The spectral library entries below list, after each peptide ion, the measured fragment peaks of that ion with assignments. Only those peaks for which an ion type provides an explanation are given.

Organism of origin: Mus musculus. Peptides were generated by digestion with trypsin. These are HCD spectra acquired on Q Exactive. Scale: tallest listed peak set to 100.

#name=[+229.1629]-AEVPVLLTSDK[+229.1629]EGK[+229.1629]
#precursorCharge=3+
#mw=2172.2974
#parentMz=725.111
              Mass  RelativeIntensity         annotation
--------------------------------------------------------
           169.134                  9     internal VP-CO
           197.129                 13        internal VP
           230.170                100          whole tag
           273.212                 13               a(1)
           301.207                 23               b(1)
           310.213                 12       internal PVL
           376.276                 20               y(1)
           402.255                 17               a(2)
           430.250                 98               b(2)
           433.298                 23               y(2)
           460.303                 50             y(4)++
           487.309                  4 internal K[+229.1629]E
           501.324                 21               a(3)
           529.319                 53               b(3)
           562.340                 10               y(3)
           611.856                  7             y(7)++
           626.371                  6               b(4)
           668.398                  4             y(8)++
           823.001                 16            y(11)++
           823.502                 21    y(11)++ isotope
           838.525                 11               b(6)
           919.598                  8               y(4)
           951.608                  4               b(7)
          1121.658                  4               y(6)
          1222.708                  6               y(7)
          1254.717                  5              b(10)
Match confidence: high